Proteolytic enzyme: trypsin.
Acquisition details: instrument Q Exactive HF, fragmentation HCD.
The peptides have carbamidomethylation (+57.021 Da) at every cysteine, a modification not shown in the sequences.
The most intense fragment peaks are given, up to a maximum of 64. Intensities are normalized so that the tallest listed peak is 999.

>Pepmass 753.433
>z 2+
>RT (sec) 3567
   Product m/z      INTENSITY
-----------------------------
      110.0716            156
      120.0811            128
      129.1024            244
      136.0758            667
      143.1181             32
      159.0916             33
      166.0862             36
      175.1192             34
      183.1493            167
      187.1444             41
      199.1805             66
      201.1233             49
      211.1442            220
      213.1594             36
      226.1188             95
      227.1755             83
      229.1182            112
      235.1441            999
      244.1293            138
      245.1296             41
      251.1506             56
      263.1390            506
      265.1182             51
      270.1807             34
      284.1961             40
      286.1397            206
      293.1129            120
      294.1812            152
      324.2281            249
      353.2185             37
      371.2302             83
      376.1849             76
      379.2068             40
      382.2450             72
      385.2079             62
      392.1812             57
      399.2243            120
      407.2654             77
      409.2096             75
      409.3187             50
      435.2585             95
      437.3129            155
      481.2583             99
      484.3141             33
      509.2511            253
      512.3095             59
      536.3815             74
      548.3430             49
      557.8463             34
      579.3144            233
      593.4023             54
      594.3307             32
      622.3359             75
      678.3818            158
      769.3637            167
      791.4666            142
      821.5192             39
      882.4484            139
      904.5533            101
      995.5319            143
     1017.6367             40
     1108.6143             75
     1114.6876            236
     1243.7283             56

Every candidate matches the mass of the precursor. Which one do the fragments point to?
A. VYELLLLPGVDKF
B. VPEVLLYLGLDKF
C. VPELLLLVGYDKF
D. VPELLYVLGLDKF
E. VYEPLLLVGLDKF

Answer E: VYEPLLLVGLDKF. The b and y ion matches total 8 for A, 4 for B, 3 for C, 5 for D and 13 for E.

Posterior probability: 99%
Fragment annotation:
235.1441 → a2
136.0758 → immonium Y
263.1390 → b2
324.2281 → internal-PLL
1114.6876 → y10
579.3144 → y5
211.1442 → internal-PL
286.1397 → internal-GLD
183.1493 → internal-PL-CO
678.3818 → y6
437.3129 → internal-PLLL
294.1812 → y2
791.4666 → y7
244.1293 → internal-DK
120.0811 → immonium F
293.1129 → internal-YE
229.1182 → internal-LD
904.5533 → y8
227.1755 → internal-LL
409.2096 → y3
536.3815 → internal-PLLLV
199.1805 → internal-LL-CO
385.2079 → internal-VGLD
392.1812 → b3
1243.7283 → y11
593.4023 → internal-PLLLVG
265.1182 → internal-YE-CO
201.1233 → internal-LD-CO
245.1296 → b2-H2O
1017.6367 → y9
166.0862 → y1
213.1594 → internal-LV
557.8463 → y10 2+
270.1807 → internal-LVG